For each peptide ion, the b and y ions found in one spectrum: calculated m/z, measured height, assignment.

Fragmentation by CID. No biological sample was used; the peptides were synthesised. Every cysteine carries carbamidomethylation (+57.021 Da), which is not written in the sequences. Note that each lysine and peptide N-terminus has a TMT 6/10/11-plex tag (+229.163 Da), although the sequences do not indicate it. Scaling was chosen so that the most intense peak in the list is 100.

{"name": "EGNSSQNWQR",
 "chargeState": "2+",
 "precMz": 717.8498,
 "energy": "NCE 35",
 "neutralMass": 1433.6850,
 "peaks": [[1076.487,100,"y9"],[946.443,99,"b7"],[1260.581,60,"b9"],[832.400,49,"b6"],[1132.522,45,"b8"],[359.213,42,"b1"],[530.277,34,"b3"],[905.422,32,"y7"],[617.309,29,"b4"],[818.390,26,"y6"],[603.300,21,"y4"],[489.257,18,"y3"],[416.234,16,"b2"],[1019.465,15,"y8"],[731.358,7,"y5"],[303.178,4,"y2"],[409.699,1,"y6^2+"]]}

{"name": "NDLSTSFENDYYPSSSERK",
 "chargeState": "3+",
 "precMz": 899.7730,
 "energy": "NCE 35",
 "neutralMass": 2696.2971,
 "peaks": [[673.351,100,"y9^2+"],[1019.568,41,"y7"],[1120.039,37,"y17^2+"],[1352.617,36,"b10"],[459.240,23,"b2"],[510.288,22,"y7^2+"],[787.886,20,"y11^2+"],[1063.497,15,"y16^2+"],[572.324,10,"b3"],[659.356,10,"b4"],[1123.547,10,"b8"],[847.436,9,"b6"],[591.819,8,"y8^2+"],[969.458,8,"y14^2+"],[1177.553,7,"y18^2+"],[1182.632,7,"y8"],[760.404,6,"b5"],[1515.680,6,"b11"],[925.942,5,"y13^2+"],[994.504,5,"b7"],[1161.522,5,"b18^2+"],[1345.695,5,"y9"],[1678.743,5,"b12"],[376.276,4,"y1"],[730.865,4,"y10^2+"],[266.692,3,"y2^2+"],[344.213,3,"b1"],[532.377,3,"y2"],[835.484,3,"y5"],[1237.590,3,"b9"],[748.451,2,"y4"],[852.407,2,"y12^2+"],[922.516,2,"y6"],[374.729,1,"y4^2+"],[418.245,1,"y5^2+"],[661.419,1,"y3"],[1574.765,1,"y11"]]}

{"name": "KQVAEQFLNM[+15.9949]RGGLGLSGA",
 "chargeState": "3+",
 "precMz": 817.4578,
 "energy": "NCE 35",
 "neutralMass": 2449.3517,
 "peaks": [[701.927,100,"b8^2+"],[787.442,77,"y9"],[645.385,69,"b7^2+"],[571.850,62,"b6^2+"],[718.869,46,"y14^2+"],[758.948,46,"b9^2+"],[1024.080,46,"b14^2+"],[1109.133,46,"b16^2+"],[507.821,38,"b5^2+"],[443.300,31,"b4^2+"],[1052.590,31,"b15^2+"],[631.341,23,"y8"],[1048.520,23,"y11"],[358.247,15,"b2^2+"],[407.781,15,"b3^2+"],[715.487,15,"b2"],[832.466,15,"b10^2+"],[910.516,15,"b11^2+"],[967.538,15,"b13^2+"],[1161.604,15,"y12"]]}

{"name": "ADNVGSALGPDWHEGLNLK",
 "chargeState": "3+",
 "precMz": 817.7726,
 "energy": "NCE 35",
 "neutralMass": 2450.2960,
 "peaks": [[773.508,100,"y5"],[902.551,68,"y6"],[376.276,58,"y1"],[1226.621,52,"b11"],[613.348,47,"y8^2+"],[775.383,43,"b13^2+"],[957.520,40,"b8"],[1039.610,35,"y7"],[839.959,31,"y13^2+"],[844.436,29,"b7"],[1014.542,29,"b9"],[868.416,25,"b15^2+"],[924.958,24,"b16^2+"],[716.487,23,"y4"],[719.388,22,"y10^2+"],[1018.542,18,"y17^2+"],[416.234,17,"b2"],[629.346,17,"b4"],[1412.701,16,"b12"],[981.979,15,"b17^2+"],[911.986,14,"y15^2+"],[804.441,13,"y12^2+"],[1038.521,12,"b18^2+"],[670.862,10,"y9^2+"],[1111.594,9,"b10"],[1225.689,8,"y8"],[301.207,7,"b1"],[603.403,6,"y3"],[883.475,6,"y14^2+"],[961.520,6,"y16^2+"],[1076.055,5,"y18^2+"],[1494.790,5,"y11"],[358.747,3,"y4^2+"],[387.258,3,"y5^2+"],[520.309,3,"y7^2+"],[530.277,3,"b3"],[1437.769,3,"y10"],[1340.716,2,"y9"],[302.205,1,"y3^2+"]]}

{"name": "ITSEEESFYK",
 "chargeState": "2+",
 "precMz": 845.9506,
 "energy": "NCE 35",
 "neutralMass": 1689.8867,
 "peaks": [[1348.647,100,"y9"],[773.440,94,"y4"],[918.462,70,"b6"],[789.419,59,"b5"],[539.339,54,"y2"],[1031.525,54,"y6"],[660.377,50,"b4"],[902.482,49,"y5"],[1247.599,46,"y8"],[343.254,45,"b1"],[376.276,45,"y1"],[686.407,36,"y3"],[1005.494,33,"b7"],[1315.625,31,"b9"],[1152.562,26,"b8"],[444.302,22,"b2"],[1160.567,22,"y7"],[531.334,16,"b3"]]}

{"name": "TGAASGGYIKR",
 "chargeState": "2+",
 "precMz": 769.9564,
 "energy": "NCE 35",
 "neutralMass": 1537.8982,
 "peaks": [[682.901,100,"b10^2+"],[604.851,61,"y10^2+"],[1208.695,61,"y10"],[459.276,50,"b3"],[1364.794,49,"b10"],[674.367,43,"b6"],[1009.599,43,"y7"],[731.389,42,"b7"],[1080.636,41,"y8"],[530.314,39,"b4"],[922.567,39,"y6"],[331.218,31,"b1"],[388.239,27,"b2"],[617.346,25,"b5"],[532.377,24,"y2"],[894.452,18,"b8"],[1007.536,14,"b9"],[576.340,12,"y9^2+"],[1151.673,10,"y9"],[505.303,8,"y7^2+"],[808.524,8,"y4"],[645.461,5,"y3"],[865.546,3,"y5"],[433.276,2,"y5^2+"]]}